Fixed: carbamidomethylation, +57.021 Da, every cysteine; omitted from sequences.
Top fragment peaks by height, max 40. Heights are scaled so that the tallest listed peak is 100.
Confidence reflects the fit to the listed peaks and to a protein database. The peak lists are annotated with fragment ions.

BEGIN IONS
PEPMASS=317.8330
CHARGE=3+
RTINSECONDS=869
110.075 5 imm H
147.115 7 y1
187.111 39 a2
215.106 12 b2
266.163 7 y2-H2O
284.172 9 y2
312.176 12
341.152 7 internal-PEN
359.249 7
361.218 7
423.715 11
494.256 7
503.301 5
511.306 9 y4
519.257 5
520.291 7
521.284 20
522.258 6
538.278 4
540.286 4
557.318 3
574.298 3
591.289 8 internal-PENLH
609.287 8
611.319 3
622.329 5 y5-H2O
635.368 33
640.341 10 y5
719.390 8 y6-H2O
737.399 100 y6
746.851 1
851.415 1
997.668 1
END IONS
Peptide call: DVPENLHK
How sure: 99%
Mods: none
Elemental formula: C41H66N12O14
Theoretical neutral mass: 950.4821 Da
Precursor mass error: -5.2 ppm
Matched intensity: 60%
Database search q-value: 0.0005
Measured neutral mass: 950.477 Da

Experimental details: The sample was digested using trypsin.